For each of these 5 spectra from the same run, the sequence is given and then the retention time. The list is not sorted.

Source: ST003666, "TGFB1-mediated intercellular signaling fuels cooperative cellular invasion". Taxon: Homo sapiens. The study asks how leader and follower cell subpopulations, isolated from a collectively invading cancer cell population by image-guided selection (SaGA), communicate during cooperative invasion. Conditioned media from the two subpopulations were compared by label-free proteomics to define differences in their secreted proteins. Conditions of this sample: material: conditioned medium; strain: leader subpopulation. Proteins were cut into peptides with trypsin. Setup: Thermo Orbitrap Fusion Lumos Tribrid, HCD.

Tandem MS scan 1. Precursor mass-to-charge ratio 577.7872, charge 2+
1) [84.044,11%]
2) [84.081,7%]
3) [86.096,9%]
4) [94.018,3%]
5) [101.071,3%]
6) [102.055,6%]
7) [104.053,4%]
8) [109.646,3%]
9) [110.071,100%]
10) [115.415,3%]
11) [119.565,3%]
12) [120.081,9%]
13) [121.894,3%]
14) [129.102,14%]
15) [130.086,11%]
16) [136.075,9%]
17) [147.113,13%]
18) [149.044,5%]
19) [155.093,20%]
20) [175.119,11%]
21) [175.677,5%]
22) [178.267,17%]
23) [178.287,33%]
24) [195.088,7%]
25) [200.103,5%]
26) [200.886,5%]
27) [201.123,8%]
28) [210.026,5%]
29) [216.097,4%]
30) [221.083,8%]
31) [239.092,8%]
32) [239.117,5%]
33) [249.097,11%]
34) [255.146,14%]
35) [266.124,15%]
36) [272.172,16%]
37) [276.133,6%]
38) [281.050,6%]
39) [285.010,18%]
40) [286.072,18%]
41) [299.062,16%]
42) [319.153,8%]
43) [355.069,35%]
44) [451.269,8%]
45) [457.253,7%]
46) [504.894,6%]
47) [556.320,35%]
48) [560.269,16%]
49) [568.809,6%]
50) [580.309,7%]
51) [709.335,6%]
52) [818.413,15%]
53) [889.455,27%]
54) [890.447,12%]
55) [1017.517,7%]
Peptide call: HQAFDVGQPR
Est. probability: 99%
What each peak is:
ion	m/z
H immonium	110.07
y5	556.32
y8	889.46
y2	272.17
b2	266.12
y7	818.41
y2-NH3	255.15
y1	175.12
b2-NH3	249.10
Q-NH3 immonium	84.04
F immonium	120.08
b3-H2O	319.15
y9	1017.52
y4	457.25
int QA	200.10
Q immonium	101.07
tR = 7.4 min

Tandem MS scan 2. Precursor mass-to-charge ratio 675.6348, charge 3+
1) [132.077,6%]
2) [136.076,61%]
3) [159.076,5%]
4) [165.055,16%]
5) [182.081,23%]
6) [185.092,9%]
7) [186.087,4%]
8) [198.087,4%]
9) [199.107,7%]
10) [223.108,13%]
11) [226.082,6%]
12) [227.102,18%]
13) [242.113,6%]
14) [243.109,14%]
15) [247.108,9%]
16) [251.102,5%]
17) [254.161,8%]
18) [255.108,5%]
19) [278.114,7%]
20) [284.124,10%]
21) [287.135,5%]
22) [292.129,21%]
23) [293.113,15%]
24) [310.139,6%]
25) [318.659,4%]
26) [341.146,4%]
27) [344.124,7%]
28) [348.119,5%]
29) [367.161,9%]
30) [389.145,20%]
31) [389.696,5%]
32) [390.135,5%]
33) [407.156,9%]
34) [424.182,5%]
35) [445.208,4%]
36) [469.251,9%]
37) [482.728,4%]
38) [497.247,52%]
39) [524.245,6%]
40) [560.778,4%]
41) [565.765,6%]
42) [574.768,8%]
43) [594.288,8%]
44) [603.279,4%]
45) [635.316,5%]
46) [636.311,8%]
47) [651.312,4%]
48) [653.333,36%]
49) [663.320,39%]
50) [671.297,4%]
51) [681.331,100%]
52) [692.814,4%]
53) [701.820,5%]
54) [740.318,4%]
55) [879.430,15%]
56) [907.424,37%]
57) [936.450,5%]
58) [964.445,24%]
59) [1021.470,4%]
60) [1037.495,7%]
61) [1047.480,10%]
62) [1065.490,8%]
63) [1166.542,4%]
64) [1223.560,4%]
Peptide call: RPGGEPSPEGTTGQSYNQY
Est. probability: 99%
What each peak is:
ion	m/z
b7	681.33
Y immonium	136.08
b5	497.25
b7-H2O	663.32
b9	907.42
a7	653.33
b10	964.45
y1	182.08
y2-H2O	292.13
int EP	227.10
y2-NH3	293.11
a9	879.43
int NQ	243.11
int SY-CO	223.11
int GEP	284.12
b11-H2O	1047.48
a5	469.25
int PS	185.09
y3-NH3	407.16
b2	254.16
b11	1065.49
b12-H2O²⁺	574.77
int EP-CO	199.11
a11	1037.50
int YN	278.11
y2	310.14
b11-H2O²⁺	524.25
b8²⁺	389.70
int TGQ	287.14
y3	424.18
int SY	251.10
a10	936.45
int GT	159.08
int PGGE	341.15
b10²⁺	482.73
int GQ	186.09
b12	1166.54
b9-H2O²⁺	445.21
b13-H2O²⁺	603.28
b13	1223.56
tR = 12.7 min

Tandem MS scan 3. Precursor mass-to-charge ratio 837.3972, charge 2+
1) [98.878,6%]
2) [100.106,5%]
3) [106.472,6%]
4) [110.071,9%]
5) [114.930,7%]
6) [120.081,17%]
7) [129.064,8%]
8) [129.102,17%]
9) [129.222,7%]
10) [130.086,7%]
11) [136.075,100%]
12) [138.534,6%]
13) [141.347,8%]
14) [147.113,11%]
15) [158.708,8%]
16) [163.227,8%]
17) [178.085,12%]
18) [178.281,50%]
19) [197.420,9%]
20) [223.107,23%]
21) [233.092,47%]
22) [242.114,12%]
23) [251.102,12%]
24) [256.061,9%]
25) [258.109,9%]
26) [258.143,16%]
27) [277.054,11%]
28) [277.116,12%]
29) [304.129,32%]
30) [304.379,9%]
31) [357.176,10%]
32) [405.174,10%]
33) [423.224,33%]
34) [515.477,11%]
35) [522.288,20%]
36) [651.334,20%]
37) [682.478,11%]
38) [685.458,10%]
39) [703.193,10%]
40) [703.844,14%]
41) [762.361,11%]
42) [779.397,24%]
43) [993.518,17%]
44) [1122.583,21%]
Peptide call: YSATEETLQEVFEK
Est. probability: 99%
What each peak is:
ion	m/z
Y immonium	136.08
b2-H2O	233.09
y3	423.22
b3-H2O	304.13
y6	779.40
a2	223.11
y9	1122.58
y4	522.29
y5	651.33
y1-H2O	129.10
y8	993.52
F immonium	120.08
y2-H2O	258.14
y12-NH3²⁺	703.84
b2	251.10
int FE	277.12
y1	147.11
y6-NH3	762.36
b4-H2O	405.17
int QEV	357.18
int QE	258.11
y1-NH3	130.09
tR = 37.4 min

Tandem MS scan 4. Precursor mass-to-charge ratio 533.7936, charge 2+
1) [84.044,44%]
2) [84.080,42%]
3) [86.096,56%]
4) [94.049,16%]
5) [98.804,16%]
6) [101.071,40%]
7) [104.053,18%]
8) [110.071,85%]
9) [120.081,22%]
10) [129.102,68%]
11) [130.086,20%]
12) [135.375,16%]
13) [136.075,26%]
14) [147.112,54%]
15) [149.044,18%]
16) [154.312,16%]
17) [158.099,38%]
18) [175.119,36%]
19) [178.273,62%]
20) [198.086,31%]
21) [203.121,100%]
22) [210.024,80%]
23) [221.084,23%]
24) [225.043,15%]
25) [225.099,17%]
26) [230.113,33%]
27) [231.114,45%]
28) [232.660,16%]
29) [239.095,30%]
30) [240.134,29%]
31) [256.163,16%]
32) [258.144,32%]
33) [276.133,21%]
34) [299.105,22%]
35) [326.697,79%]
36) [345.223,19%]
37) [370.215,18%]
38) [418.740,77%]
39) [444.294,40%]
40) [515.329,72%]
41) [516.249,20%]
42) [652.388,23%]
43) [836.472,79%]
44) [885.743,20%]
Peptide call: MVPSHAVVAR
Est. probability: 99%
What each peak is:
ion	m/z
a2	203.12
H immonium	110.07
y6²⁺	326.70
y8	836.47
y8²⁺	418.74
y5	515.33
b2	231.11
y4	444.29
y1	175.12
y6	652.39
y3	345.22
M immonium	104.05
y7²⁺	370.22
int SH	225.10
tR = 5.9 min

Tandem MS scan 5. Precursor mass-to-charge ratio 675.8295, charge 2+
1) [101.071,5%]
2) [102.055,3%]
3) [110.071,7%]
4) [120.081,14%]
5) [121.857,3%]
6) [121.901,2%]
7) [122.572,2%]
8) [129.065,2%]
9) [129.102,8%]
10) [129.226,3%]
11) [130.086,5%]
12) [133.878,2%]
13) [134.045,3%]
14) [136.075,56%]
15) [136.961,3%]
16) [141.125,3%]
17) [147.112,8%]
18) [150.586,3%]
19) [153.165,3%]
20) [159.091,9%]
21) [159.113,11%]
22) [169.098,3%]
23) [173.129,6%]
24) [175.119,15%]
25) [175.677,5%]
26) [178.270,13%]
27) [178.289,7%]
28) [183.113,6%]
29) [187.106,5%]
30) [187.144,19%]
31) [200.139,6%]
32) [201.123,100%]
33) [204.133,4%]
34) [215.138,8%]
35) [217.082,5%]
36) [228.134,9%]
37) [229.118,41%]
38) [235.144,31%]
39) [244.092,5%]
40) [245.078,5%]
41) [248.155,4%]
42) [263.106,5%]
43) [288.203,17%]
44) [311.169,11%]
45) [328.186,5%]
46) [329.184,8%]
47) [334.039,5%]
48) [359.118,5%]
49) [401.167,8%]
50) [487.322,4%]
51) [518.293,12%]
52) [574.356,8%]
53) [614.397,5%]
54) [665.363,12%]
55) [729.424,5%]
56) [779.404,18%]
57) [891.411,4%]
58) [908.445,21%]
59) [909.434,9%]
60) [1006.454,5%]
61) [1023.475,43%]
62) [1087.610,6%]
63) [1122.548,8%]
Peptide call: DLVDENFTELR
Est. probability: 99%
What each peak is:
ion	m/z
a2	201.12
y8	1023.48
b2	229.12
y7	908.45
y6	779.40
y2	288.20
y1	175.12
F immonium	120.08
y4	518.29
y5	665.36
y9	1122.55
b3	328.19
int DE	245.08
y8-NH3	1006.45
int DEN	359.12
int EN	244.09
int DE-CO	217.08
y7-NH3	891.41
E immonium	102.06
tR = 37.4 min